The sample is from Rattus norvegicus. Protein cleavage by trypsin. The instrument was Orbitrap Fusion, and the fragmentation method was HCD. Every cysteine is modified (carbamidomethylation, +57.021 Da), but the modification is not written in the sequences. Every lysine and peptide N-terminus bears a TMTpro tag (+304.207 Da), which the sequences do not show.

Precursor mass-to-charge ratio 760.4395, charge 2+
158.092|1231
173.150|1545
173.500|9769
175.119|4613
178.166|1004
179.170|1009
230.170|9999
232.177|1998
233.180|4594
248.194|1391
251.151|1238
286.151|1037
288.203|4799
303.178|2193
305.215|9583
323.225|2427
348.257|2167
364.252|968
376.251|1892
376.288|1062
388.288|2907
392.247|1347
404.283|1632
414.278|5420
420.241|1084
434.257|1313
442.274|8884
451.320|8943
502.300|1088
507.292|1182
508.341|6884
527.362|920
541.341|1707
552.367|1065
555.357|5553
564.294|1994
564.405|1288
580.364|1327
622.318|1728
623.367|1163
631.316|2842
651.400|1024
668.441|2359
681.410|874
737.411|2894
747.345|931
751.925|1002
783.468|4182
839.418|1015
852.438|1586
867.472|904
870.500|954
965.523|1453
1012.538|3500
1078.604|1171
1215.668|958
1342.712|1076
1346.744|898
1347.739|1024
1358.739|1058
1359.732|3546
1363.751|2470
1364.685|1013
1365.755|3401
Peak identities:
451.32 → y(1)+
508.34 → y(2)+
623.37 → y(3)+
737.41 → y(4)+
852.44 → y(5)+
965.52 → y(6)+
1078.60 → y(7)+
442.27 → b(1)+
555.36 → b(2)+
668.44 → b(3)+
783.47 → b(4)+
1012.54 → b(6)+
414.28 → a(1)+
527.36 → a(2)+
751.93 → precursor-NH3++
305.22 → intact tag
What it could be:
  HLLDNDGK - 99%
Modified residues: only the fixed ones | Calculated monoisotopic mass: 1518.8651 Da | Mass error: -0.5 ppm | Share of listed intensity explained: 40% | Source protein: Calpastatin (Cast, P27321) | Neutral mass: 1518.864 Da | Order not shown by the fragments: none